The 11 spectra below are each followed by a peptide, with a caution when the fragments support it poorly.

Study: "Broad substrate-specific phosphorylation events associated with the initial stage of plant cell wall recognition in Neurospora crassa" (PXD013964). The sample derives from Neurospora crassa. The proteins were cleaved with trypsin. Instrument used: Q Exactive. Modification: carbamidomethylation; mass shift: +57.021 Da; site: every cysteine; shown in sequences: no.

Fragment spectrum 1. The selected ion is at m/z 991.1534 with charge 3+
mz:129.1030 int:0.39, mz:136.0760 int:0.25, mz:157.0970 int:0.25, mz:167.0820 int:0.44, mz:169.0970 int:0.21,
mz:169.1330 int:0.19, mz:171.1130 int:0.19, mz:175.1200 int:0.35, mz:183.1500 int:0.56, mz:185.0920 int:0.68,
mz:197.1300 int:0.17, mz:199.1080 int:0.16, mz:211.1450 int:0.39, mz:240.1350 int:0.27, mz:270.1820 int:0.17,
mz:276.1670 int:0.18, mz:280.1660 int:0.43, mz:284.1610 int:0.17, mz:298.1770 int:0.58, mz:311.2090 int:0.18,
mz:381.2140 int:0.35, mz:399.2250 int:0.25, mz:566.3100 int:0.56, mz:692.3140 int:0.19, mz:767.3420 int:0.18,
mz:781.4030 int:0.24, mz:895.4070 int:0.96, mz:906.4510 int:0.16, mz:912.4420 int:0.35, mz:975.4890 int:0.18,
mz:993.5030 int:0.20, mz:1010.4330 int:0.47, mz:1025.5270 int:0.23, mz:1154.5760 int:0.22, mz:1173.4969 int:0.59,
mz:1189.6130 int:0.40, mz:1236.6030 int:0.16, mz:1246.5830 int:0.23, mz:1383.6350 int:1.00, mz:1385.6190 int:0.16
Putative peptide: VKTYADEVSPVPSITPLYDGANWYER isolated at M+1 (very likely, 90%)
Mods: none
Formula: C136H200N32O43
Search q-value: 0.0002
Species: Neurospora crassa
Order taken from the database: V1-V8, P10-V11, P12-T15, P16-L17, G20-A21, N22-E25
Annotation:
* 136.0760 = immonium Y
* 157.0970 = SP-28 internal
* 167.0820 = SP-18 internal
* 169.1330 = PV-28 internal
* 171.1130 = TP-28 internal
* 175.1200 = y1
* 185.0920 = SP internal
* 197.1300 = PV internal
* 199.1080 = TP internal
* 211.1450 = b2-17
* 280.1660 = PSI-18 internal
* 284.1610 = VSP internal
* 298.1770 = PSI internal
* 311.2090 = b3-18
* 381.2140 = SPVP internal
* 399.2250 = PSIT internal
* 692.3140 = y11^2
* 767.3420 = y5
* 895.4070 = y7
* 906.4510 = b8
* 975.4890 = b9-18
* 993.5030 = b9
* 1010.4330 = y8
* 1173.4969 = y9
* 1189.6130 = b11
* 1383.6350 = y11

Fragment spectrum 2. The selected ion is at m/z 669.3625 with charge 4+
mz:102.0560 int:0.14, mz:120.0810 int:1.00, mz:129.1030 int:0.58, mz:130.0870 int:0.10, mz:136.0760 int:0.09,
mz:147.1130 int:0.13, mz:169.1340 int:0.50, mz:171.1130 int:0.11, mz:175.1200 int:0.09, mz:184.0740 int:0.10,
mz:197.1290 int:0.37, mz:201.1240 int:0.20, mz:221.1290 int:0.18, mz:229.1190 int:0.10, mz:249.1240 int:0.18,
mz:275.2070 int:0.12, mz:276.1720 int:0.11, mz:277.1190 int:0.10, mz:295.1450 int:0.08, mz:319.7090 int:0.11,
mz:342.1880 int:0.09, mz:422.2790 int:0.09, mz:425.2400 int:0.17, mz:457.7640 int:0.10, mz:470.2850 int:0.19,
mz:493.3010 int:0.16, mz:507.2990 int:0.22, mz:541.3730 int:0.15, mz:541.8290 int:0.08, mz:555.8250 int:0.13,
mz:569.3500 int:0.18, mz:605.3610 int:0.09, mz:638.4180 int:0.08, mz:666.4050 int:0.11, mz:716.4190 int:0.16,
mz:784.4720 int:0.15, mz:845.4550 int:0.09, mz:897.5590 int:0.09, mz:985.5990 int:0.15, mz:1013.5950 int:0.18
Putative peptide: RGQKPVTFVPVLDENFEFFFKK isolated at M+2 (very likely, 95%)
Mods: none
Formula: C129H190N30O32
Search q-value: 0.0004
Species: Neurospora crassa
Order taken from the database: R1-Q3, P5-V6, T7-F8, L12-F16
Annotation:
* 102.0560 = immonium E
* 120.0810 = immonium F
* 129.1030 = y1-18
* 130.0870 = y1-17
* 147.1130 = y1
* 169.1340 = PV-28 internal
* 197.1290 = PV internal
* 201.1240 = VT internal
* 221.1290 = TF-28 internal
* 229.1190 = LD internal
* 249.1240 = TF internal
* 275.2070 = y2
* 276.1720 = FK internal
* 277.1190 = FE internal
* 295.1450 = FF internal
* 342.1880 = b3
* 422.2790 = y3
* 425.2400 = PVLD internal
* 457.7640 = b8^2
* 470.2850 = b4
* 507.2990 = b9^2
* 555.8250 = b10^2
* 569.3500 = y4
* 605.3610 = b11^2
* 666.4050 = b6
* 716.4190 = y5
* 845.4550 = y6
* 985.5990 = a9
* 1013.5950 = b9

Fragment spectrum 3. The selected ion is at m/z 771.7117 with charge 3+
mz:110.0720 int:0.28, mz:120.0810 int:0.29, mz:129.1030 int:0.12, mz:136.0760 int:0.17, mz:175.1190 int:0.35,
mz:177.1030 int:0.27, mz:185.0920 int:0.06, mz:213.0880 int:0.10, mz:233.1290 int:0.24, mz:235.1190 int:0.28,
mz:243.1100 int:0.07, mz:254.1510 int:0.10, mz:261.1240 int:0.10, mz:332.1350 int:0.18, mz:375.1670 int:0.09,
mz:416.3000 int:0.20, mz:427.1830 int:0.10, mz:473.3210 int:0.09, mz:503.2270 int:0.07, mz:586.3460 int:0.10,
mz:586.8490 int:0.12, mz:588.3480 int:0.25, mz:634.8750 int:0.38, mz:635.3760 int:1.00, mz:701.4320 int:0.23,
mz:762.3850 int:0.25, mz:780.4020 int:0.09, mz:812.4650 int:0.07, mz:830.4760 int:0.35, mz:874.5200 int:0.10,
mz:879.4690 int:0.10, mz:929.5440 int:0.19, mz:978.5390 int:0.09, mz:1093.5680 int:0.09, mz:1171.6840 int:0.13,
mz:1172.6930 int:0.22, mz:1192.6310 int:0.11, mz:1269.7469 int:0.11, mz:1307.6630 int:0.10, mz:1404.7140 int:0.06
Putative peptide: GFPYNQSMTNNQVELGDLKR isolated at M+2 (likely, 80%)
Annotation:
* 120.0810 = immonium F
* 136.0760 = immonium Y
* 175.1190 = y1
* 177.1030 = a2
* 375.1670 = PYN internal
* 416.3000 = y3
* 503.2270 = PYNQ internal
* 588.3480 = y5
* 701.4320 = y6
* 812.4650 = y7-18
* 830.4760 = y7
* 929.5440 = y8

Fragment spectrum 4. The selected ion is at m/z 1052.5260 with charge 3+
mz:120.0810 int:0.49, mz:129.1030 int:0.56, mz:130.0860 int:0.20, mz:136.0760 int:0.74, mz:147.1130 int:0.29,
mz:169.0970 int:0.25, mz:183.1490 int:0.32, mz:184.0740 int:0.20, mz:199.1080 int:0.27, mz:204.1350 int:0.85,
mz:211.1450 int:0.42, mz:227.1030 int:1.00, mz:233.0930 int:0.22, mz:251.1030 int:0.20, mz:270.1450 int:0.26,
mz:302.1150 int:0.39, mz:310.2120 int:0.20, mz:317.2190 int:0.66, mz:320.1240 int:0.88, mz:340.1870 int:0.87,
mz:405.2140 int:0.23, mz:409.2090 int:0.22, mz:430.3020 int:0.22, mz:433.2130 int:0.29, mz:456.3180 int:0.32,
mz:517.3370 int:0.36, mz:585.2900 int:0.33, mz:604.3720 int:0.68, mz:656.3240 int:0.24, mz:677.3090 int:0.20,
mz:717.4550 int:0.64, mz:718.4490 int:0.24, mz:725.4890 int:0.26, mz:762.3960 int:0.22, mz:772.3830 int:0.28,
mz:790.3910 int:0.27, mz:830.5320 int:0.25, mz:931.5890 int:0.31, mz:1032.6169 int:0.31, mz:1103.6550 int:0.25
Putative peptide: YSSLPEIPSASELAGMDSSEATTLLSSLLGK isolated at M+1 (very likely, 90%)
Mods: none
Formula: C136H224N32O51S
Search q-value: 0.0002
Species: Neurospora crassa
Order taken from the database: Y1-S2, S3-E6, P8-E20
Annotation:
* 129.1030 = y1-18
* 130.0860 = y1-17
* 136.0760 = immonium Y
* 147.1130 = y1
* 183.1490 = LP-28 internal
* 199.1080 = PE-28 internal
* 204.1350 = y2
* 211.1450 = LP internal
* 227.1030 = PE internal
* 233.0930 = b2-18
* 251.1030 = b2
* 317.2190 = y3
* 320.1240 = b3-18
* 340.1870 = LPE internal
* 430.3020 = y4
* 433.2130 = b4-18
* 517.3370 = y5
* 585.2900 = PSASEL internal
* 604.3720 = y6
* 677.3090 = b6
* 717.4550 = y7
* 772.3830 = b7-18
* 790.3910 = b7
* 830.5320 = y8
* 931.5890 = y9
* 1032.6169 = y10
* 1103.6550 = y11

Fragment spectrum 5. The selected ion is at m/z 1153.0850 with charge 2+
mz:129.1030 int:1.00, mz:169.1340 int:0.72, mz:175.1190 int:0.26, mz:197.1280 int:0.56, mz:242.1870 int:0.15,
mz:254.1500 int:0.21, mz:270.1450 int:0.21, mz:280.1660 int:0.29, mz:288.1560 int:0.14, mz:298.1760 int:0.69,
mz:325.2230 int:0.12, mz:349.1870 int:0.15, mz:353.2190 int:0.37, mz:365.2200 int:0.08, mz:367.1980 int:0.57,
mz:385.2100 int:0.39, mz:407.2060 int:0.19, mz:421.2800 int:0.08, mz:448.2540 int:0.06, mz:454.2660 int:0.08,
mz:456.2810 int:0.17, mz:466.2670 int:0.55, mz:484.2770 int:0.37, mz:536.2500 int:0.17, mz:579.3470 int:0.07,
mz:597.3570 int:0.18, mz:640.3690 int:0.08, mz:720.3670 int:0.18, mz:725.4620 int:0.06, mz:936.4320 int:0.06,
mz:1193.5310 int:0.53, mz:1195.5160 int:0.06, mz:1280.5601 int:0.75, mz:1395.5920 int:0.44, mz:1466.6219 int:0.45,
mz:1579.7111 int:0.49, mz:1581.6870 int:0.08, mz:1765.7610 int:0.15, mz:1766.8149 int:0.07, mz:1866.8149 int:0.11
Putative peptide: LKPVTSVLADSPCSEAIETMR isolated at M+1 (near certain, 99%)
Mods: only the fixed ones
Formula: C97H166N26O34S2
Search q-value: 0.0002
Species: Neurospora crassa
Order taken from the database: L1-K2, P3-V7, P12-C13, S14-E15, A16-I17, T19-M20
Annotation:
* 175.1190 = y1
* 242.1870 = b2
* 270.1450 = VTS-18 internal
* 280.1660 = PVT-18 internal
* 288.1560 = VTS internal
* 298.1760 = PVT internal
* 325.2230 = KPV internal
* 385.2100 = PVTS internal
* 407.2060 = y3
* 421.2800 = b4-17
* 484.2770 = PVTSV internal
* 536.2500 = y4
* 597.3570 = PVTSVL internal
* 720.3670 = y6
* 725.4620 = b7
* 936.4320 = y8
* 1193.5310 = y10
* 1280.5601 = y11
* 1395.5920 = y12
* 1466.6219 = y13
* 1579.7111 = y14

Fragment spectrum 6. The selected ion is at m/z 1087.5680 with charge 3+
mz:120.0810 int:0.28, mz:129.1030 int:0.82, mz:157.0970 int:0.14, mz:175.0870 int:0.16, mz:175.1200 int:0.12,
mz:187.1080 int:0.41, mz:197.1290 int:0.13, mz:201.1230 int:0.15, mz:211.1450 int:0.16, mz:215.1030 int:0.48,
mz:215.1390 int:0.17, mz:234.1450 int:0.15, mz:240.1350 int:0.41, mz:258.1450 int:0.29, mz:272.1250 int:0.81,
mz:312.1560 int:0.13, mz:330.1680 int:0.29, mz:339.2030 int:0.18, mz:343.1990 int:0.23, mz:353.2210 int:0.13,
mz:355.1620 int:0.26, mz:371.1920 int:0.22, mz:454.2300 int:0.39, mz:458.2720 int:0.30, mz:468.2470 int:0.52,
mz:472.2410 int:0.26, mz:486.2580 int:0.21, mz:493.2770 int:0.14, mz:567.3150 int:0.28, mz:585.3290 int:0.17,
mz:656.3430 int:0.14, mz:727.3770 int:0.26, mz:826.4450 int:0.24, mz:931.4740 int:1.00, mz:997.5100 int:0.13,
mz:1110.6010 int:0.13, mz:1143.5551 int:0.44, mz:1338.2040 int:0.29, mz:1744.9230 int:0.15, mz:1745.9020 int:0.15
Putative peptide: DVGVTLPPLGQYAVGNLFFKPDPETLQESK isolated at M+1 (very likely, 85%)
Mods: none
Formula: C150H231N35O46
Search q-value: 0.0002
Species: Neurospora crassa
Order taken from the database: D1-V2, P7-K20, P21-D22, P23-E28, S29-K30
Annotation:
* 120.0810 = immonium F
* 129.1030 = y1-18
* 157.0970 = VG internal
* 187.1080 = a2
* 197.1290 = TL-18 internal
* 201.1230 = VT internal
* 211.1450 = LP internal
* 215.1030 = b2
* 215.1390 = TL internal
* 234.1450 = y2
* 240.1350 = GVT-18 internal
* 258.1450 = GVT internal
* 272.1250 = b3
* 343.1990 = a4
* 371.1920 = b4
* 454.2300 = b5-18
* 472.2410 = b5
* 493.2770 = PPLGQ internal
* 567.3150 = b6-18
* 585.3290 = b6
* 656.3430 = PPLGQY internal
* 931.4740 = y8
* 1143.5551 = y10

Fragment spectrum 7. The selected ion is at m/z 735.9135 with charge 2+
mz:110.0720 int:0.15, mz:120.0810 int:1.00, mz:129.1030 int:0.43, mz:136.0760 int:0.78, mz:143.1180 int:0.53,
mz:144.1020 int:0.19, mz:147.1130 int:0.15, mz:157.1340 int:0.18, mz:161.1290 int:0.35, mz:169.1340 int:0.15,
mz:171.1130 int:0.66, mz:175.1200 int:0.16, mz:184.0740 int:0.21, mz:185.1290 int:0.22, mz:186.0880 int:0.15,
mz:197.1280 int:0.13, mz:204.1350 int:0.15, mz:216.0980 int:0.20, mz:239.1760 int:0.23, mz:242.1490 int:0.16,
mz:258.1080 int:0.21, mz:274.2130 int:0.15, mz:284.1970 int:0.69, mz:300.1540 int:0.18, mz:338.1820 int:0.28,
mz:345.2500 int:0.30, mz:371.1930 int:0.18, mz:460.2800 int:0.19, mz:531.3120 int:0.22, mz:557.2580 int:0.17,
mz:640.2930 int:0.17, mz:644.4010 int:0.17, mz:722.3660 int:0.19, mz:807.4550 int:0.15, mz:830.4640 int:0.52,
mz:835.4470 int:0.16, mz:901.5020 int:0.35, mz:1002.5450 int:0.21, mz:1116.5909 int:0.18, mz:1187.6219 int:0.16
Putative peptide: no reliable match

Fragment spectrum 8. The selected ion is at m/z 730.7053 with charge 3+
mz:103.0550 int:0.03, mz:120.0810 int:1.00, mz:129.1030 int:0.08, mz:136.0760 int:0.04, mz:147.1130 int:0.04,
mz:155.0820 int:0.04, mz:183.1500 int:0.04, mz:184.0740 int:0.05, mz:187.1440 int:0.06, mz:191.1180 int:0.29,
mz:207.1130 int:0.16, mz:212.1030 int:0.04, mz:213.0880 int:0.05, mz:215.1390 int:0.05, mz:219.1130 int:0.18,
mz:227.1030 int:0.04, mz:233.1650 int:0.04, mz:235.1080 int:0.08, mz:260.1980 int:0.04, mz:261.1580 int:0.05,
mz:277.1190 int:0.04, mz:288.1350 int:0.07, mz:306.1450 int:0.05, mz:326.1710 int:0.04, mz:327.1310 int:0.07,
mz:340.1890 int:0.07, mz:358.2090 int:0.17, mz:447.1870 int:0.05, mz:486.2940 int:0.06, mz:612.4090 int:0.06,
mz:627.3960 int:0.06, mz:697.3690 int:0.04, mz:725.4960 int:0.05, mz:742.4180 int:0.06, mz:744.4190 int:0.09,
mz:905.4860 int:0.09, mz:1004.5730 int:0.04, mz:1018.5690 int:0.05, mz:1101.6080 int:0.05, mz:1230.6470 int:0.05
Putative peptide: FASFETIVEM[Oxidation]IYDRLPGGK isolated at M+1 (near certain, 99%)
Mods: oxidation on M10
Formula: C100H153N23O30S
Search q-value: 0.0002
Species: Neurospora crassa
Order taken from the database: F1-A2, F4-M10, R14-L15
Annotation:
* 120.0810 = immonium F
* 129.1030 = y1-18
* 136.0760 = immonium Y
* 147.1130 = y1
* 155.0820 = PG internal
* 187.1440 = TI-28 internal
* 191.1180 = a2
* 207.1130 = SF-28 internal
* 212.1030 = PGG internal
* 215.1390 = TI internal
* 219.1130 = b2
* 235.1080 = SF internal
* 261.1580 = y3
* 277.1190 = FE internal
* 288.1350 = b3-18
* 306.1450 = b3
* 358.2090 = y4
* 627.3960 = y6
* 742.4180 = y7
* 905.4860 = y8
* 1018.5690 = y9
* 1101.6080 = y10-64
* 1230.6470 = y11-64

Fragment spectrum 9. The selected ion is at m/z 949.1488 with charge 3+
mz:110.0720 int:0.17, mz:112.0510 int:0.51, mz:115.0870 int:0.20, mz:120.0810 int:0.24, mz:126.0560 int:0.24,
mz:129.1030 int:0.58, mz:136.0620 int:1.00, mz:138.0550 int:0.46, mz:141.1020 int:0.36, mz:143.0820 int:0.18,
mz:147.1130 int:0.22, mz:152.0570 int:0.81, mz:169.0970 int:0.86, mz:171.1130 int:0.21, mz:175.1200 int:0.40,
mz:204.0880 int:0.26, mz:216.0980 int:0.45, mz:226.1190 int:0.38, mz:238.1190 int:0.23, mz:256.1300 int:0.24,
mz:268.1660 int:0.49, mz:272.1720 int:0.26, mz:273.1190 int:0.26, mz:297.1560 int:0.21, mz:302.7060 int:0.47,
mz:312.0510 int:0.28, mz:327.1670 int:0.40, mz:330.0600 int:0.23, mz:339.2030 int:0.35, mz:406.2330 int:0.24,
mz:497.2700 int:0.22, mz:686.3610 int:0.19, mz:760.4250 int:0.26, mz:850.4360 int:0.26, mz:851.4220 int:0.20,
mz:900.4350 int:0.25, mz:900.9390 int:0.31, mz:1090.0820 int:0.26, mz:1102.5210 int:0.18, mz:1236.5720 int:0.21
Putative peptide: ASPAVAAPQANGVTTLSRPQS[Phospho]PASVTSAK isolated at M+1 (likely, 65%) or ASPAVAAPQANGVTTLS[Phospho]RPQSPASVTSAK isolated at M+1 (long shot, 10%) or ASPAVAAPQANGVTT[Phospho]LSRPQSPASVTSAK isolated at M+1 (long shot, 5%) or ASPAVAAPQANGVT[Phospho]TLSRPQSPASVTSAK isolated at M+1 (long shot, 5%)
Species: Neurospora crassa
Annotation for the leading candidate:
* 129.1030 = y1-18
* 147.1130 = y1
* 238.1190 = b3-18
* 256.1300 = b3
* 327.1670 = b4
* 406.2330 = y4
* 497.2700 = b6
* 760.4250 = y8
* 1090.0820 = y22-98^2

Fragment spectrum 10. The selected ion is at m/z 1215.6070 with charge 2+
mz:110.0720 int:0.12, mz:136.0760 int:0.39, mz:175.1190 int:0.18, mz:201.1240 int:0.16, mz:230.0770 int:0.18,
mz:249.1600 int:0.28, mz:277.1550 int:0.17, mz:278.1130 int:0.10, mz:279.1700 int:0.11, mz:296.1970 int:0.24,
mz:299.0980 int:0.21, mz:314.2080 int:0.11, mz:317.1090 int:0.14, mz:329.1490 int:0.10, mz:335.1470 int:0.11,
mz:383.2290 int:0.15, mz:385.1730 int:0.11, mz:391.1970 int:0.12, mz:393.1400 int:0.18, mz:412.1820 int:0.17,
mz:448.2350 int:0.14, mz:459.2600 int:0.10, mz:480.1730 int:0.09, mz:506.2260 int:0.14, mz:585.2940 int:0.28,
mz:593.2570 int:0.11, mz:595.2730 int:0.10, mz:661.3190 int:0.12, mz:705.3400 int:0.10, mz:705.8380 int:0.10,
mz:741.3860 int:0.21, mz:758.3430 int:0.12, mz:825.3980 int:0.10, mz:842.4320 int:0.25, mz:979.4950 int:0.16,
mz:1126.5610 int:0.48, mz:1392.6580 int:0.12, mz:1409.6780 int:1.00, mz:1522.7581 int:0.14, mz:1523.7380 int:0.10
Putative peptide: LYNDSLSLLPADFHTGVHLCR isolated at M+2 (near certain, 99%)
Mods: only the fixed ones
Formula: C108H166N30O32S
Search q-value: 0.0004
Species: Neurospora crassa
Order taken from the database: L1-Y2, L6-L8, P10-D12, G16-V17
Annotation:
* 110.0720 = immonium H
* 136.0760 = immonium Y
* 175.1190 = y1
* 201.1240 = SL internal
* 230.0770 = ND internal
* 249.1600 = a2
* 277.1550 = b2
* 278.1130 = YN internal
* 296.1970 = LSL-18 internal
* 299.0980 = NDS-18 internal
* 314.2080 = LSL internal
* 317.1090 = NDS internal
* 335.1470 = y2
* 391.1970 = b3
* 393.1400 = YND internal
* 448.2350 = y3
* 480.1730 = YNDS internal
* 506.2260 = b4
* 585.2940 = y4
* 593.2570 = b5
* 705.3400 = y12^2
* 705.8380 = y12^2 isotope
* 741.3860 = y6
* 825.3980 = y7-17
* 842.4320 = y7
* 979.4950 = y8
* 1126.5610 = y9
* 1392.6580 = y12-17
* 1409.6780 = y12
* 1522.7581 = y13

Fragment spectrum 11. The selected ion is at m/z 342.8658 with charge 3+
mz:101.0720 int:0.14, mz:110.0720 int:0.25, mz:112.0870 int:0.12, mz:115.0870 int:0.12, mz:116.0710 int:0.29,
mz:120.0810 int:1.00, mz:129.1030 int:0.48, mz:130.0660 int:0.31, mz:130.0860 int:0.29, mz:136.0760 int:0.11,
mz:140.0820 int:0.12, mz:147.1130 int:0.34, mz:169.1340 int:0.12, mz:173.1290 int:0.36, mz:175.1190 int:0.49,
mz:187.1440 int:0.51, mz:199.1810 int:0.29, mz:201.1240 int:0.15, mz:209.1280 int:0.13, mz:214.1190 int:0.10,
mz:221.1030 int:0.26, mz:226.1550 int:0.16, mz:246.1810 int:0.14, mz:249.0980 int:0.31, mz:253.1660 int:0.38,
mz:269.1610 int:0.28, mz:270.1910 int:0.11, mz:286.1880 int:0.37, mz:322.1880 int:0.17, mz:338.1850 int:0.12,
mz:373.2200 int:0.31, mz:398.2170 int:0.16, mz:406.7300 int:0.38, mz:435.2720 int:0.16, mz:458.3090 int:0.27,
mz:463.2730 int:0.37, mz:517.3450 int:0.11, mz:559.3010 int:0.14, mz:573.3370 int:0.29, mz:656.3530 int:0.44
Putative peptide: TIRPWSPR[Methyl] (toss-up, 40%)
Annotation:
* 112.0870 = immonium R-17
* 187.1440 = a2
* 269.1610 = y2-17
* 286.1880 = y2
* 373.2200 = y3
* 398.2170 = y6-17^2
* 406.7300 = y6^2
* 463.2730 = y7^2
* 559.3010 = y4
* 656.3530 = y5